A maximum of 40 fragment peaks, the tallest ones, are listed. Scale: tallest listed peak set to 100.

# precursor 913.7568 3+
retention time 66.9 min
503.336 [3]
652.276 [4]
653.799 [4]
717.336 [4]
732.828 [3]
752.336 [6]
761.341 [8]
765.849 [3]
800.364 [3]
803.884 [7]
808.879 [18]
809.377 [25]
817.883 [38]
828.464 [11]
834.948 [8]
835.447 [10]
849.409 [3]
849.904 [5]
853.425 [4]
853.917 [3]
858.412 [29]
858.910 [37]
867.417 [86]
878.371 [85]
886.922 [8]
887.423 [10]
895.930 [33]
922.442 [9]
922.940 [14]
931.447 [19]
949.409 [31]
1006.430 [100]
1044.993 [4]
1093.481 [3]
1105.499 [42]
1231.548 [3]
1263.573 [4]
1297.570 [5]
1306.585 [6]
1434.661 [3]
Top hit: NVGSFDKTEDNVGTGIVGAPECGDVMK 90%
Mods: none | Molecular formula: C114H183N31O43S2 | Calculated mass: 2738.2527 Da | Explained intensity: 90% | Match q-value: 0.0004 | Precursor neutral mass: 2738.249 Da
Fragment ions: {"y6": 652.276, "y8": 878.371, "y9": 949.409, "y10": 1006.430, "y11": 1105.499, "y15++": 717.336, "y25++": 1263.573, "b8": 849.409, "b10": 1093.481, "b12": 1306.585, "b12++": 653.799, "b14++": 732.828, "b15++": 761.341, "b16++": 817.883, "b17++": 867.417, "b18++": 895.930, "b19++": 931.447, "b25++": 1231.548, "b15-H2O++": 752.336, "b16-H2O++": 808.879, "b16-NH3++": 809.377, "b17-H2O++": 858.412, "b17-NH3++": 858.910, "b18-H2O++": 886.922, "b18-NH3++": 887.423, "b19-H2O++": 922.442, "b19-NH3++": 922.940}

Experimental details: For digestion, trypsin was used. Fragment spectra were generated by CID and measured on LTQ Orbitrap Velos.